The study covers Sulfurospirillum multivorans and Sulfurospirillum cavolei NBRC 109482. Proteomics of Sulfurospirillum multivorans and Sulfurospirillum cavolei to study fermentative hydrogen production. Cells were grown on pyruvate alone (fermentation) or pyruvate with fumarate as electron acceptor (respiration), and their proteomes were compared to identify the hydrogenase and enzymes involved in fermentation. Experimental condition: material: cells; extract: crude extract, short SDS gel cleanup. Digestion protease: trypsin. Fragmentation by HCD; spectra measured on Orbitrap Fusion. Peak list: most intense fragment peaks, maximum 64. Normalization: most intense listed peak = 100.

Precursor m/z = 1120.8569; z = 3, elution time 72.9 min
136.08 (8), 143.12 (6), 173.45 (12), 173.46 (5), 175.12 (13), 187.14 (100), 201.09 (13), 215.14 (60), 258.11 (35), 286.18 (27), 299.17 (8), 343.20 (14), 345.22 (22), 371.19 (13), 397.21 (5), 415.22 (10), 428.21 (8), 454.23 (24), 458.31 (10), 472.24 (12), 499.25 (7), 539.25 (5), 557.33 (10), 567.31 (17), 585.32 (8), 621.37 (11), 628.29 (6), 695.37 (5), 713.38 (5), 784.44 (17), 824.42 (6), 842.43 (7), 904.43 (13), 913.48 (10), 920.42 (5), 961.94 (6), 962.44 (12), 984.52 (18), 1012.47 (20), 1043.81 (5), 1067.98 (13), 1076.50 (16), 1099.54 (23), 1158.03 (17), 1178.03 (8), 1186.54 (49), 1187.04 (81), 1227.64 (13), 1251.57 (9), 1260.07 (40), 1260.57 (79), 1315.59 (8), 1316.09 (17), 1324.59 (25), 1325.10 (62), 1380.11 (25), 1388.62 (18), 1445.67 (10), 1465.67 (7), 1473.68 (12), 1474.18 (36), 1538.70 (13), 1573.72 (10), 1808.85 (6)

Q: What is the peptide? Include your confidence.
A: TIAEGLQEFGYQTDSSENYKDAEYYIGIR (0.99)

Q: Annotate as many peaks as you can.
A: 175.12 is y1; 345.22 is y3; 458.31 is y4; 621.37 is y5; 784.44 is y6; 913.48 is y7; 984.52 is y8; 1099.54 is y9; 1227.64 is y10; 904.43 is y15++; 961.94 is y16++; 1012.47 is y17++; 1076.50 is y18++; 1158.03 is y19++; 1186.54 is y20++; 1260.07 is y21++; 1324.59 is y22++; 1388.62 is y23++; 1473.68 is y25++; 1573.72 is y27++; 215.14 is b2; 286.18 is b3; 415.22 is b4; 472.24 is b5; 585.32 is b6; 713.38 is b7; 842.43 is b8; 1067.98 is y18-NH3++; 1178.03 is y20-NH3++; 1251.57 is y21-NH3++; 1315.59 is y22-H2O++; 1316.09 is y22-NH3++; 1380.11 is y23-NH3++; 397.21 is b4-H2O; 454.23 is b5-H2O; 567.31 is b6-H2O; 695.37 is b7-H2O; 824.42 is b8-H2O; 187.14 is a2; 557.33 is a6; 201.09 is AE internal; 258.11 is QE internal; 299.17 is GLQ internal; 371.19 is LQE internal; 428.21 is EGLQ internal; 136.08 is immonium Y; 962.44 is y16++ isotope; 1187.04 is y20++ isotope; 1260.57 is y21++ isotope; 1325.10 is y22++ isotope; 1474.18 is y25++ isotope

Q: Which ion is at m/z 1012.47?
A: The ion observed at m/z 1012.47 is y17++. It represents the last 17 residues (TDSSENYKDAEYYIGIR), charge 2+.

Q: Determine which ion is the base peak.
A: The peak at m/z 187.14 is a2: the first 2 residues (TI), charge 1+, minus CO.

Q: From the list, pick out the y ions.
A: y1, y3, y4, y5, y6, y7, y8, y9, y10, y15, y16, y17, y18, y19, y20, y21, y22, y23, y25 and y27.